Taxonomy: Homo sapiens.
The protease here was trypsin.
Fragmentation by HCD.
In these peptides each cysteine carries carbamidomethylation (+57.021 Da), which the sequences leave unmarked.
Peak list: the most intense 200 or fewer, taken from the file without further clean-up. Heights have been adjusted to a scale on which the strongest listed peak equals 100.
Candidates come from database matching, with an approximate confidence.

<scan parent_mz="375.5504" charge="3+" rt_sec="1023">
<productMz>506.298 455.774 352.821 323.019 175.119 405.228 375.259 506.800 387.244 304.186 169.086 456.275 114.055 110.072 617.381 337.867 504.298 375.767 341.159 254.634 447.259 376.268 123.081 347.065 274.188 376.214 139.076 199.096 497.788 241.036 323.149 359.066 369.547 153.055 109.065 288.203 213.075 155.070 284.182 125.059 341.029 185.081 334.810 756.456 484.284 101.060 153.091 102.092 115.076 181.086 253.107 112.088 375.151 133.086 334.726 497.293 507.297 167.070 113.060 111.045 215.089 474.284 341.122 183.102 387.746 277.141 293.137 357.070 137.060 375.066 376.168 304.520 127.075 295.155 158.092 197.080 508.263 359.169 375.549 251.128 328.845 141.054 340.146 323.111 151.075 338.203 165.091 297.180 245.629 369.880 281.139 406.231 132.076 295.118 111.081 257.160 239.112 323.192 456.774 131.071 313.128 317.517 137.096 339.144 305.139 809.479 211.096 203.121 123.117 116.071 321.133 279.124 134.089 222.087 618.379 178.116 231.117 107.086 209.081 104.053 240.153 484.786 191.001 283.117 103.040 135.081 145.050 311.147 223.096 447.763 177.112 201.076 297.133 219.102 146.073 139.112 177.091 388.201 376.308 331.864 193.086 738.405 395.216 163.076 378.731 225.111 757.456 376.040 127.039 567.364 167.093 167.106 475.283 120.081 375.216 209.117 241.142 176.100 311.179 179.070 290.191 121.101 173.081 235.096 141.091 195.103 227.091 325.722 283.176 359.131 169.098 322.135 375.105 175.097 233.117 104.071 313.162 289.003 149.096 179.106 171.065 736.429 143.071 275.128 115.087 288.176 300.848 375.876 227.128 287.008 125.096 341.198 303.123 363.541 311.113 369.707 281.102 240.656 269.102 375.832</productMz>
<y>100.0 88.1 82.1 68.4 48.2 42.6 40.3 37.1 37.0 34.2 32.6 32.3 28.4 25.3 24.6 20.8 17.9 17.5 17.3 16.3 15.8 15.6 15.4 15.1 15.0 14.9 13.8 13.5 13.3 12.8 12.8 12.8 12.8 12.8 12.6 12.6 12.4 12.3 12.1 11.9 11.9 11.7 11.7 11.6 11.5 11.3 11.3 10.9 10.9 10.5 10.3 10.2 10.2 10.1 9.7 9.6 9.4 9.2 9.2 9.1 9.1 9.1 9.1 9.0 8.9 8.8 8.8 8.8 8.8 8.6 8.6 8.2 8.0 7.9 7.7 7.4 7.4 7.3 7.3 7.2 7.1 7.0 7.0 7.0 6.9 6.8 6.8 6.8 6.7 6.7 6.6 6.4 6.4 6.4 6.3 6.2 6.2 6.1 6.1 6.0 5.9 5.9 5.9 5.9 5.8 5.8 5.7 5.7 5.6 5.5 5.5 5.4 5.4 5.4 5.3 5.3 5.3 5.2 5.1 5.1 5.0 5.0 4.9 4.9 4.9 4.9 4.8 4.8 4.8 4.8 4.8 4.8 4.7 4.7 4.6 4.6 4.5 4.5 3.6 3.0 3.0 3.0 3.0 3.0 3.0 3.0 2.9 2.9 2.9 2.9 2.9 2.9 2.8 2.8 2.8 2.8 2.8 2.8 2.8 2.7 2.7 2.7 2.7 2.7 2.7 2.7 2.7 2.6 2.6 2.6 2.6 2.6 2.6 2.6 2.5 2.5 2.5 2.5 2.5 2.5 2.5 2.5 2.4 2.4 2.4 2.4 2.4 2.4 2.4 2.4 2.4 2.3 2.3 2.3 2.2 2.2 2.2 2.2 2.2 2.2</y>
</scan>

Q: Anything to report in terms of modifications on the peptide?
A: Yes, as follows: acetylation on the N-terminus.

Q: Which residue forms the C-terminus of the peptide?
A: The residue is arginine (R).

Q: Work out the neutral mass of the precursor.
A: 1123.629 Da, from (m/z − 1.00728) × 3.

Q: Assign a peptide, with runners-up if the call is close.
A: (+42.01)-ATHRLVMVR
Est. probability: 99%

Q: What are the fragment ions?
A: 175.119 -> y1, 274.188 -> y2, 405.228 -> y3, 504.298 -> y4, 617.381 -> y5, 387.244 -> y6++, 455.774 -> y7++, 304.186 -> y7+++, 506.298 -> y8++, 337.867 -> y8+++, 114.055 -> b1, 508.263 -> b4, 254.634 -> b4++, 311.179 -> b5++, 158.092 -> y1-NH3, 257.160 -> y2-NH3, 388.201 -> y3-NH3, 756.456 -> y6-NH3, 378.731 -> y6-NH3++, 447.259 -> y7-NH3++, 497.293 -> y8-H2O++, 497.788 -> y8-NH3++, 245.629 -> b4-H2O++, 369.547 -> precursor-H2O+++, 375.549 -> precursor+++, 395.216 -> int THR, 104.053 -> imm M, 110.072 -> imm H, 112.088 -> imm R-NH3, 304.520 -> y7+++ isotope, 338.203 -> y8+++ isotope, 369.880 -> precursor-H2O+++ isotope, 387.746 -> y6++ isotope, 406.231 -> y3 isotope, 447.763 -> y7-NH3++ isotope, 456.275 -> y7++ isotope, 456.774 -> y7++ 2nd isotope, 506.800 -> y8++ isotope, 507.297 -> y8++ 2nd isotope, 618.379 -> y5 isotope, 757.456 -> y6-NH3 isotope